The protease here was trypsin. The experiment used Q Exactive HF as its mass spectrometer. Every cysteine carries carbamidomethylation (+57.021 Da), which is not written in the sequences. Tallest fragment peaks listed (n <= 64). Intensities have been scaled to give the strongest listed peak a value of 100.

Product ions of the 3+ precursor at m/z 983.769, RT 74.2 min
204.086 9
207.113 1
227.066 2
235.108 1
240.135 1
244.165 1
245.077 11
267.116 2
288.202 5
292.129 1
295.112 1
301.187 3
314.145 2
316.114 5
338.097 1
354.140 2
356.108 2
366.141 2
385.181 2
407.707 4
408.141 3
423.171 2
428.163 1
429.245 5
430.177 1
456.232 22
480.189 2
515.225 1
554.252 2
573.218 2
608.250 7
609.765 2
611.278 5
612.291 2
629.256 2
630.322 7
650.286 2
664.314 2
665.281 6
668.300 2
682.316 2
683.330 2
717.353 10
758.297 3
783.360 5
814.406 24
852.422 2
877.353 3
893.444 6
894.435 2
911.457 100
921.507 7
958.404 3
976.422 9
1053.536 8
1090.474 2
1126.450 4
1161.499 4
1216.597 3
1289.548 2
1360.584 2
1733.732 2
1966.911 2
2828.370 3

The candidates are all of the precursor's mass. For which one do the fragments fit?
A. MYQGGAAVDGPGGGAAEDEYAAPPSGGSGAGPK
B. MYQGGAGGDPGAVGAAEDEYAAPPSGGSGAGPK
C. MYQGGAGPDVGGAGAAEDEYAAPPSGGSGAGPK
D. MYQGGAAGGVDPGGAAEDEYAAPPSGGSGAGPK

C.

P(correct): 99%
Fragment assignments: 207.11 int YA-CO | 227.07 int ED-H2O | 235.11 int YA | 240.14 int AAP | 244.17 y_2 | 245.08 int ED | 267.12 a_2 | 292.13 int YQ | 295.11 b_2 | 301.19 y_3 | 314.15 int QGGA | 316.11 int AED | 407.71 y_10²⁺ | 408.14 int DEY | 423.17 b_3 | 429.25 y_5 | 456.23 y_11²⁺ | 480.19 b_4 | 608.25 b_6 | 630.32 y_8 | 664.31 y_15-H2O²⁺ | 665.28 b_7 | 717.35 y_9 | 814.41 y_10 | 877.35 b_9 | 893.44 y_11-H2O | 894.44 y_11-NH3 | 911.46 y_11 | 958.40 b_10-H2O | 976.42 b_10 | 1053.54 y_13 | 1090.47 b_12 | 1161.50 b_13 | 1216.60 y_14 | 1289.55 b_15 | 1360.58 b_16 | 1733.73 b_19